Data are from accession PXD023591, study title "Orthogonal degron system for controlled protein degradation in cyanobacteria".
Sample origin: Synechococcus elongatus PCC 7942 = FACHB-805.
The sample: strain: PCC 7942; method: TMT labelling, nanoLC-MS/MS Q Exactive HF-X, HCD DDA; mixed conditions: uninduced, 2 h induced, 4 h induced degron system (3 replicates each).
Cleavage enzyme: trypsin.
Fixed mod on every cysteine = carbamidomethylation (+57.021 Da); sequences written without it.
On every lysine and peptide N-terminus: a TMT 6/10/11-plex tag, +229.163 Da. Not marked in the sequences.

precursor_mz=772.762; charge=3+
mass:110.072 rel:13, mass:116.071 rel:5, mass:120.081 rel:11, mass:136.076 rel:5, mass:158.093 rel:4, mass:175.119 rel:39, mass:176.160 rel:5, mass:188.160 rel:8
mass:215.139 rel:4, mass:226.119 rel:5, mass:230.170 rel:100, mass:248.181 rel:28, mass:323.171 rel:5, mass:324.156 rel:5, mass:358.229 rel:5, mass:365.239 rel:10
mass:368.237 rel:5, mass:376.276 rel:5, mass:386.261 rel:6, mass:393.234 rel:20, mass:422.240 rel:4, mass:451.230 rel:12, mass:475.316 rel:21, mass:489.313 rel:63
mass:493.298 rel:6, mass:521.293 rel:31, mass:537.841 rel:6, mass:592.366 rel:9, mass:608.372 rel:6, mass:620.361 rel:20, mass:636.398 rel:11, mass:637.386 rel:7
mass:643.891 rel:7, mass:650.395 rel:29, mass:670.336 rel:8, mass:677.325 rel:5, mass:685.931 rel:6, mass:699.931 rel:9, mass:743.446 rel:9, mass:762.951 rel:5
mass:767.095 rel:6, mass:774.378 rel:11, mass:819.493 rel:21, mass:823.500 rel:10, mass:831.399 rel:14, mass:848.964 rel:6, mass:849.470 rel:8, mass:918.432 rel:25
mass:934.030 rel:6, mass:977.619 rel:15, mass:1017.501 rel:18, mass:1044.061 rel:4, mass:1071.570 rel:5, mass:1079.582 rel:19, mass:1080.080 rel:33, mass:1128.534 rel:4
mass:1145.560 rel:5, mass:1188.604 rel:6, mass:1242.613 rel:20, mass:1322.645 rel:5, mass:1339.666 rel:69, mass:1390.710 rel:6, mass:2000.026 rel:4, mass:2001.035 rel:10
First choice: YQVKPPQVSGPPEFER (0.99)
Mods: only the fixed ones
Molecular formula: C101[13C]8H168N24[15N]2O29
Monoisotopic mass: 2315.2680 Da
Backbone bonds with an ion: 13 of 15
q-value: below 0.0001
Precursor neutral mass: 2315.264 Da
Identified fragments:
175.12  y1
451.23  y3
226.12  y3^2+
677.33  y5
774.38  y6
831.40  y7
918.43  y8
1017.50  y9
1145.56  y10
1242.61  y11
1339.67  y12
670.34  y12^2+
848.96  y13^2+
393.23  b1
521.29  b2
620.36  b3
977.62  b4
489.31  b4^2+
537.84  b5^2+
650.40  b7^2+
699.93  b8^2+
743.45  b9^2+
158.09  y1-NH3
1128.53  y10-NH3
1322.65  y12-NH3
762.95  b10-H2O^2+
365.24  a1
493.30  a2
592.37  a3
767.10  parent-NH3^3+
323.17  internal-PPQ
324.16  internal-PPE
422.24  internal-PPQV
120.08  immonium F
136.08  immonium Y
230.17  cleaved tag
849.47  y13^2+ 13C